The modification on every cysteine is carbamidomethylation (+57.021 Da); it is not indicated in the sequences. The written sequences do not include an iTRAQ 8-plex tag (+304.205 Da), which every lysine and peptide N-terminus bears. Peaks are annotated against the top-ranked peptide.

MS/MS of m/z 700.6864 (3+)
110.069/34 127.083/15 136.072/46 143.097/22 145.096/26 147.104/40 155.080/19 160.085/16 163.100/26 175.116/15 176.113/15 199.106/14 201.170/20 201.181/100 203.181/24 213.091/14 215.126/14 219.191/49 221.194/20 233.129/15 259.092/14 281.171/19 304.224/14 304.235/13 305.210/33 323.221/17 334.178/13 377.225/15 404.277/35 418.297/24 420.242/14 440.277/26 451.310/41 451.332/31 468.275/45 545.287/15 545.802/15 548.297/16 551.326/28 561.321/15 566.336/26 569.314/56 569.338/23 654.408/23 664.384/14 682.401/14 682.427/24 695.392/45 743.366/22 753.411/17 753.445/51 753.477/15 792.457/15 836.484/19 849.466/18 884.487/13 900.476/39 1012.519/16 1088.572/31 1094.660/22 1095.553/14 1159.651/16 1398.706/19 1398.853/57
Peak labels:
136.072 Y immonium
305.210 cleaved tag
440.277 a1
451.310 y1
468.275 b1
566.336 y2
569.314 b2
654.408 a3
664.384 b3-H2O
682.401 b3
695.392 y3
753.445 b4
849.466 y5
900.476 b5
1012.519 y6
Peptide matches:
1) YTIAM[Oxidation]MGYGPEDK, probability 0.85
2) YTIAMM[Oxidation]GYGPEDK, probability 0.10
Mods: oxidation on M5 | Formula: C79[13C]14H146N20[15N]2O28S2 | Calculated mass: 2099.0529 Da | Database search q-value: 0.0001 | Measured neutral mass: 2099.037 Da | Stretches of unproven order: M6-G7, G9-P10

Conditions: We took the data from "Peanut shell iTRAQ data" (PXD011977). The origin of the sample is Arachis hypogaea. Conditions of this sample: run type: fraction series; material: shell; extract: high-pH reversed-phase peptide fraction; itraq channels: mixed treatment conditions. enzyme=trypsin. Instrument | TripleTOF 5600.